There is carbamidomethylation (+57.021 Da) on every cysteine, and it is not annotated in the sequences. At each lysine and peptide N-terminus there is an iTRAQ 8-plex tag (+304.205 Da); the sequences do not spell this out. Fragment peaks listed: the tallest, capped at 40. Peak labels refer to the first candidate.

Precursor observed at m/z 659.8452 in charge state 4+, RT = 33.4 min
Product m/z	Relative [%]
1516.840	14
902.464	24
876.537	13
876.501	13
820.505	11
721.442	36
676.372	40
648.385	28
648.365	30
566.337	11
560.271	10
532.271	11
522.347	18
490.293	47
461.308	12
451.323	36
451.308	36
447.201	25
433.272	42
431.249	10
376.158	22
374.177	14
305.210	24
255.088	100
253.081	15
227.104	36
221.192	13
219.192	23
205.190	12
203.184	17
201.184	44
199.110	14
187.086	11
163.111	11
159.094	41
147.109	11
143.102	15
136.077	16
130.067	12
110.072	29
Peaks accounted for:
mz,ion
451.323,y1 +K
522.347,y2 +A
721.442,y5 +GAA
820.505,y6 +V
1516.840,y12
433.272,b1 +Q
490.293,b2 +G
676.372,b3 +W
902.464,b5 +PE
648.385,a3
227.104,int PE
560.271,int PYDAI
110.072,H immonium
136.077,Y immonium
159.094,W immonium
305.210,cleaved tag
Rank 1: QGWPEFAPYDAIHVGAAAK
Estimated confidence: 99%
Elemental formula: C109[13C]14H182N30[15N]2O32; Theoretical neutral mass: 2635.4008 Da; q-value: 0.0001; Residues the ladder does not order: P4-E5, F6-A7, P8-H13, G15-A17

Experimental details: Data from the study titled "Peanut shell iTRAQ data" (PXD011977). The analysed material came from Arachis hypogaea. Sample details: run type: fraction series; material: shell; extract: high-pH reversed-phase peptide fraction; itraq channels: mixed treatment conditions. Proteins were cut into peptides with trypsin. Instrument for these spectra: TripleTOF 5600.